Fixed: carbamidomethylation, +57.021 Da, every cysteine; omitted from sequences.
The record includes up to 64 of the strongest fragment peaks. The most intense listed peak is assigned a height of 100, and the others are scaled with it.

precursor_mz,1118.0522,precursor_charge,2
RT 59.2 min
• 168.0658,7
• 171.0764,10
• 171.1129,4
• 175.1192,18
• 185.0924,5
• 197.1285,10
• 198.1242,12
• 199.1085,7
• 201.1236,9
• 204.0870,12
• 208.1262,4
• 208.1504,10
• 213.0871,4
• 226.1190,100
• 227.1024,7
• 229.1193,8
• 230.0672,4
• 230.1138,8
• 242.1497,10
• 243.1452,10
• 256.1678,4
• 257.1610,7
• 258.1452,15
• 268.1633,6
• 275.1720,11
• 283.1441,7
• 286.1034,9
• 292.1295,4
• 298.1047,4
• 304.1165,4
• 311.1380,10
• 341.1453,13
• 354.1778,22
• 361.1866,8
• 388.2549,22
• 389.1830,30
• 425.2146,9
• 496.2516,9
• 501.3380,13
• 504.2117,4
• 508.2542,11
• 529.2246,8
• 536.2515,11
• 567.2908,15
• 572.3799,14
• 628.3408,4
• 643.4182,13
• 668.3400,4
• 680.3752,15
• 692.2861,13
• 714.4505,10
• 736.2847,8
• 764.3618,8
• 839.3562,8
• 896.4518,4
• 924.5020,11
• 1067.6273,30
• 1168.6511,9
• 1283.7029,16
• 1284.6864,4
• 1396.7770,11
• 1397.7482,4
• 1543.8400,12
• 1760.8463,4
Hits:
1. STDPQYFLDTPQQAAAILQK | confident
Modifications: none; Elemental formula: C100H155N25O33; Precursor mass error: -14.3 ppm; Explained intensity: 50%; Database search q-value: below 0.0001; Observed mass: 2234.090 Da
Ions assigned: 275.1720 y2, 388.2549 y3, 501.3380 y4, 572.3799 y5, 643.4182 y6, 714.4505 y7, 1067.6273 y10, 1168.6511 y11, 1283.7029 y12, 1396.7770 y13, 1543.8400 y14, 304.1165 b3, 529.2246 b5, 692.2861 b6, 839.3562 b7, 257.1610 y2-H2O, 258.1452 y2-NH3, 171.0764 b2-H2O, 286.1034 b3-H2O, 256.1678 internal-AAI, 341.1453 internal-DPQ, 354.1778 internal-PQQ, 389.1830 internal-PQY, 425.2146 internal-PQQA, 496.2516 internal-PQQAA, 504.2117 internal-DPQY, 536.2515 internal-PQYF, 567.2908 internal-PQQAAA, 764.3618 internal-PQYFLD

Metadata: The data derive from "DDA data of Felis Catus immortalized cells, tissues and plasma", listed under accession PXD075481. The sample originates from Felis catus. Conditions of this sample: material: brain tissue; health: healthy. Protein cleavage by trypsin. Fragmentation was carried out by HCD, with Q Exactive HF as the instrument.